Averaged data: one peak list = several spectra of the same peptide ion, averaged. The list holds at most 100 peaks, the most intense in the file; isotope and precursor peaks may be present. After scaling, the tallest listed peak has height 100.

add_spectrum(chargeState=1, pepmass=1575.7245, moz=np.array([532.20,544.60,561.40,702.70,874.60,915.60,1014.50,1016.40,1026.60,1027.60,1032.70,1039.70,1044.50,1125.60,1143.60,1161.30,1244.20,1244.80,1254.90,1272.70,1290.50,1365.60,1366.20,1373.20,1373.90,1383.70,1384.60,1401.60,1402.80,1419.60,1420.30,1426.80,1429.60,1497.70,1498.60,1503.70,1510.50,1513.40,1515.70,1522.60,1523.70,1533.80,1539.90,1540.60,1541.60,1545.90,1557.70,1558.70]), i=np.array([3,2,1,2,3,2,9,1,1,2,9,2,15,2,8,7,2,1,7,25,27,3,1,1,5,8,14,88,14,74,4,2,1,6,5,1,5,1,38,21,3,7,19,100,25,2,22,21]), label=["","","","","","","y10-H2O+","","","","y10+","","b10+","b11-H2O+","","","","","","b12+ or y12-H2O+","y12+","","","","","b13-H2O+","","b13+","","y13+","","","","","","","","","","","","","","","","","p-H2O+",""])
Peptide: REEESAAAAEVEER 99%
Modified residues: none
Formula: C62H102N20O28
Intensity explained: 45%
Cleavages seen: 5 of 13
Protein match: DNA-binding protein H-NS (hns, P0ACF8)
Protein positions: 41-54
Residues whose order the peaks leave open: S5-E10, V11-E13

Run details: The sample material stems from Escherichia coli. The fragmentation method was CID. Expect fragment mass errors of up to 0.5 m/z.